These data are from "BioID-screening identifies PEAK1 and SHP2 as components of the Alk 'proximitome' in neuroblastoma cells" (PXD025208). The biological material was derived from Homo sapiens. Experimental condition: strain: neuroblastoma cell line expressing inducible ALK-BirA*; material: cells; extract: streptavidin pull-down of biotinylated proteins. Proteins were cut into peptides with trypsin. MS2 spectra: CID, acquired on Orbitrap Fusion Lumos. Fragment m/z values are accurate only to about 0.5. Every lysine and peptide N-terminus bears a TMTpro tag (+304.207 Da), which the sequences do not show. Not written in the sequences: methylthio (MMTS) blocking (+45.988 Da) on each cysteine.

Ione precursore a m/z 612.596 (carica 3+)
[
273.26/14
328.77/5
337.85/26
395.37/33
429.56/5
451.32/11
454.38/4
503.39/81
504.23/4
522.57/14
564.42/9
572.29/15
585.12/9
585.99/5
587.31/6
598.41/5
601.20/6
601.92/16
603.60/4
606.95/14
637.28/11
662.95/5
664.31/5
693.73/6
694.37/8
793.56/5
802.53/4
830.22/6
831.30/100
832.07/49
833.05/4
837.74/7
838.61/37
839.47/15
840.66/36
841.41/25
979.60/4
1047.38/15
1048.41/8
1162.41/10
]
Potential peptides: {"CMMDTDDEVRDR": "99%"}
PTMs: only the fixed ones
Molecular formula: C64[13C]7H119N19[15N]2O27S4
Calculated monoisotopic mass: 1834.7643 Da
Share of listed intensity explained: 51%
Bond coverage: 5 of 11
From protein: Coatomer subunit gamma-2 (COPG2, Q9UBF2)
Stretches of unproven order: M3-D4, T5-D6, E8-R12
Ions assigned: 831.30: b4 or b11^2; 503.39: y8^2; 395.37: y6^2; 337.85: y5^2; 1047.38: b6; 273.26: y4^2 or y2-NH3; 606.95: precursor-H2O^3; 637.28: b8-H2O^2; 1162.41: b7; 585.12: b2; 1048.41: b6 M+1; 585.99: b2 M+1; 454.38: b1